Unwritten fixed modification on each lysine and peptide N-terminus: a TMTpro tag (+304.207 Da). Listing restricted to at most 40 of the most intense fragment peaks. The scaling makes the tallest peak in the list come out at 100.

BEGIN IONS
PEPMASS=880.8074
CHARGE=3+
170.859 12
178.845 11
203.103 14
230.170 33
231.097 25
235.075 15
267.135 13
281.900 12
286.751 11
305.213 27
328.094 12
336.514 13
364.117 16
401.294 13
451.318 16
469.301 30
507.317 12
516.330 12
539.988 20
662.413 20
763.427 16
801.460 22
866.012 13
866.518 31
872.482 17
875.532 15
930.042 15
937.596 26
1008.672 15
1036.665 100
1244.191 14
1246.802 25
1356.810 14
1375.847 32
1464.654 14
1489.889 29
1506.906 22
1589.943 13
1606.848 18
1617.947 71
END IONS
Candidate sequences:
* AKEVPLENQLQSM(ox)EVTEA: strong
Mods: oxidation on M13
Chemical formula: C101[13C]14H192N24[15N]4O39S
Error: +1.2 ppm
Matched intensity: 48%
Bonds covered: 8 of 17
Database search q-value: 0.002
Protein: Serine--tRNA ligase, cytoplasmic (Sars1, P26638)
Position in protein: 495-512
Ions assigned: 937.596: b3, 469.301: b3++, 1036.665: b4, 1246.802: b6, 1375.847: b7, 1489.889: b8, 1617.947: b9, 866.012: b10++, 930.042: b11++, 1008.672: a4, 1589.943: a9, 364.117: internal-SM(ox)E, 305.213: tag ion

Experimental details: Organism: Mus musculus. Recorded for this sample: strain: C57BL/6J; genotype: wild type; mixed in run: ages 6, 15, 24 and 30 months. The protein sample was treated with trypsin for digestion. Instrument used: Orbitrap Fusion Lumos.